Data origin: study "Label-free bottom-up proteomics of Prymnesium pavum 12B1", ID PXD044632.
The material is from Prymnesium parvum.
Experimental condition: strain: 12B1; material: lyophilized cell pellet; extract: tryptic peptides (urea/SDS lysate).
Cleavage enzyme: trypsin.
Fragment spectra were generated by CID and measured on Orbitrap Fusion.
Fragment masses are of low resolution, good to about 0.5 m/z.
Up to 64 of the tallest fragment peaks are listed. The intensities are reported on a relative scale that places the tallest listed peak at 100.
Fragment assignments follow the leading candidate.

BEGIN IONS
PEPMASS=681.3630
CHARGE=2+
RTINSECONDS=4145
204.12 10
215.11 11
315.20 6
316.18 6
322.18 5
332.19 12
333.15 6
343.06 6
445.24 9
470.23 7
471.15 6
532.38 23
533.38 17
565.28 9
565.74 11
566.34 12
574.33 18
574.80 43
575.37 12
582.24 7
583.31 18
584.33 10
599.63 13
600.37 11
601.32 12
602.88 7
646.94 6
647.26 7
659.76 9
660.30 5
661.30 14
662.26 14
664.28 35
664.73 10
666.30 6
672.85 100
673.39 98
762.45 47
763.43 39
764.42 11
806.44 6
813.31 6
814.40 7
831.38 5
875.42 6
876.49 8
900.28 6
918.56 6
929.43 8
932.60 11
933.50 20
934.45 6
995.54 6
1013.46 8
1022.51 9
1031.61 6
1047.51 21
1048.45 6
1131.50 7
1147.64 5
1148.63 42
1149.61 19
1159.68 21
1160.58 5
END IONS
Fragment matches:
y2 +GK 204.12
y3 +Q 332.19
y4 +L 445.24
y5 +S 532.38
y6 +E 661.30
y7 +T 762.45
y8 +L 875.42
y9 +G 932.60
y11 +TN 1147.64
y11++ 574.80
b2 +TL 215.11
b3 +T 316.18
b6 +NGL 600.37
y3-NH3 315.20
b5-NH3 470.23
b6-NH3 583.31
b10-NH3 1013.46
Proposed peptide: TLTNGLTESLQGK
Probability correct: 99%
Next best: none found
Modified residues: none; Chemical formula: C57H100N16O22; Explained intensity: 26%; Backbone bonds with an ion: 10 of 12; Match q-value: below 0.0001; Species: Prymnesium parvum; Order taken from the database: T1-L2, G12-K13